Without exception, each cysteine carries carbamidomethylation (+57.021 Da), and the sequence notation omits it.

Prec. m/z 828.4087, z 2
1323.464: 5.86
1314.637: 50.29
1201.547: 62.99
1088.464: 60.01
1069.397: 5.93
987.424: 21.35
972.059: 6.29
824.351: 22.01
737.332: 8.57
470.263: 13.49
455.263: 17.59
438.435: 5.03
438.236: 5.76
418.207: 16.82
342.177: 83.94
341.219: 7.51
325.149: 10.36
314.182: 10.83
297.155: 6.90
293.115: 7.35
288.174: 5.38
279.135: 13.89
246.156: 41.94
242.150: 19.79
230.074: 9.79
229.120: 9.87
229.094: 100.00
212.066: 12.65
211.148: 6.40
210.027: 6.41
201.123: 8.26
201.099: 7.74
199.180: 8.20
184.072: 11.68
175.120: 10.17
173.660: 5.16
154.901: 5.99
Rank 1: NNIIITYSGFDGDAR (confidence 0.99)
Mods: none
Elemental formula: C72H110N20O25
Backbone bonds with an ion: 10 of 14
Cleavage: one end was not made by the enzyme
Explained peaks:
1323.464: 5.86 = ?
1314.637: 50.29 = y12+
1201.547: 62.99 = y11+
1088.464: 60.01 = y10+
1069.397: 5.93 = ?
987.424: 21.35 = y9+
972.059: 6.29 = ?
824.351: 22.01 = y8+
737.332: 8.57 = y7+
470.263: 13.49 = ?
455.263: 17.59 = b4+
438.435: 5.03 = ?
438.236: 5.76 = b4-NH3+
418.207: 16.82 = y4+
342.177: 83.94 = b3+
341.219: 7.51 = internal NII
325.149: 10.36 = b3-NH3+
314.182: 10.83 = a3+
297.155: 6.90 = ?
293.115: 7.35 = ?
288.174: 5.38 = ?
279.135: 13.89 = ?
246.156: 41.94 = y2+
242.150: 19.79 = ?
230.074: 9.79 = ?
229.120: 9.87 = ?
229.094: 100.00 = b2+
212.066: 12.65 = b2-NH3+
211.148: 6.40 = ?
210.027: 6.41 = ?
201.123: 8.26 = ?
201.099: 7.74 = a2+
199.180: 8.20 = ?
184.072: 11.68 = ?
175.120: 10.17 = y1+
173.660: 5.16 = ?
154.901: 5.99 = ?

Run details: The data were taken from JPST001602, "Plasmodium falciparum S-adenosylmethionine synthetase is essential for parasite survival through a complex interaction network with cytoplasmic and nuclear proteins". Peptides were generated by digestion with trypsin. Frag. method: HCD.